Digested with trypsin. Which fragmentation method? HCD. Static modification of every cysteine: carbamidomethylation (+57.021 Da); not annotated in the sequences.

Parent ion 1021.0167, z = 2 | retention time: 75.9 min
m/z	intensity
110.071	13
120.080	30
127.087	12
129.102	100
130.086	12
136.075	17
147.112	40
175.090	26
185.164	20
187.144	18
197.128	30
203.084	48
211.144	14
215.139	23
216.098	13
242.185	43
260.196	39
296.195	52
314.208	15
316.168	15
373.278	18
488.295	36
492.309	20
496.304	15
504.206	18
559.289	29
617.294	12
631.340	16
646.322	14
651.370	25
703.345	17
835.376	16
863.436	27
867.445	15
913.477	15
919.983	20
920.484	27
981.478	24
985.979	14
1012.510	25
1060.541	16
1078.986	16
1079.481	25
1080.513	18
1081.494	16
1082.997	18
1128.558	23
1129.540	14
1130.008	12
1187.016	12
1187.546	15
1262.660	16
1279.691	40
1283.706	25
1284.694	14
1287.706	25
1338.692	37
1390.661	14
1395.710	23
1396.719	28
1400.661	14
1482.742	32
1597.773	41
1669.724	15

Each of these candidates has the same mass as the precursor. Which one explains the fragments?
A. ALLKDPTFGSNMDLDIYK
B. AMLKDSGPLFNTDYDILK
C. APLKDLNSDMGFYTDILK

Answer: B
Matched b and y ions: 3 for A, 21 for B and 3 for C.

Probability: 0.99
Marked peaks: y1 (147.11); y2 (260.20); y3 (373.28); y5 (651.37); y7 (867.45); y8 (981.48); y9 (1128.56); y11 (1338.69); y12 (1395.71); y13 (1482.74); y14 (1597.77); y15++ (863.44); y16++ (919.98); b2 (203.08); b3 (316.17); b5 (559.29); b6 (646.32); b7 (703.35); b9 (913.48); b10 (1060.54); b13 (1390.66); y1-H2O (129.10); y1-NH3 (130.09); y2-H2O (242.19); a2 (175.09); parent-NH3++ (1012.51); int PL (211.14); int NT (216.10); imm(F) (120.08); imm(Y) (136.08); y16++ M+1 (920.48); y12 M+1 (1396.72)